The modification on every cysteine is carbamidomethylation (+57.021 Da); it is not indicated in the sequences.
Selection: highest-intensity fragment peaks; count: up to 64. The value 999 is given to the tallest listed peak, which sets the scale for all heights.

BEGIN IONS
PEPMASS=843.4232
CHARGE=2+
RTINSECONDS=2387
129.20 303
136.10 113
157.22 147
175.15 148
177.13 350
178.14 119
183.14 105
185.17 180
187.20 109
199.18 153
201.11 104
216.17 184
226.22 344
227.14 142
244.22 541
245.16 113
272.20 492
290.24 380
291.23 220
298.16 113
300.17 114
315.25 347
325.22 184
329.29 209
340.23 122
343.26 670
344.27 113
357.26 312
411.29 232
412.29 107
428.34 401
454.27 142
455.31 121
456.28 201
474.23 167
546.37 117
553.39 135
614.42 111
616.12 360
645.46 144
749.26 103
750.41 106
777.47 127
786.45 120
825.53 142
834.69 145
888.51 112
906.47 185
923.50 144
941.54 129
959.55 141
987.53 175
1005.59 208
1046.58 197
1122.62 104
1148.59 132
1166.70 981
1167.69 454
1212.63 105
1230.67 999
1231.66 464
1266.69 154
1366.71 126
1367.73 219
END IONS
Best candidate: VGDAIPQVEVM(ox)EGTPK
Chance of being right: 0.99
Could also be: n/a
Calculated monoisotopic mass: 1684.8342 Da
Mass error: -1.4 ppm
Matched intensity: 47%
Bonds covered: 8 of 15
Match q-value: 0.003
From protein: Peroxiredoxin-5 (A0A913WR39)
Taxon: Exaiptasia diaphana
Peak labels: 777.47 -> y7, 906.47 -> y8 +E, 1005.59 -> y9 +V, 1230.67 -> y11 +PQ, 616.12 -> y11²⁺, 157.22 -> b2 +VG, 272.20 -> b3 +D, 343.26 -> b4 +A, 456.28 -> b5 +I, 553.39 -> b6 +P, 226.22 -> y2-H2O, 888.51 -> y8-H2O, 987.53 -> y9-H2O, 1212.63 -> y11-H2O, 325.22 -> b4-H2O, 1266.69 -> b12-H2O, 129.20 -> a2, 315.25 -> a4, 428.34 -> a5, 244.22 -> y2 or a3, 834.69 -> parent-H2O²⁺, 1231.66 -> y11 iso1

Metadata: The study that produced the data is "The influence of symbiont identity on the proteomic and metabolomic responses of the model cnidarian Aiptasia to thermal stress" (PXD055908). Taxon: Exaiptasia diaphana. Sample details: material: host tissue fraction (symbionts removed). The protein sample was treated with trypsin for digestion. Spectra from Orbitrap Fusion Lumos, fragmentation method HCD. Expect fragment mass errors of up to 0.5 m/z.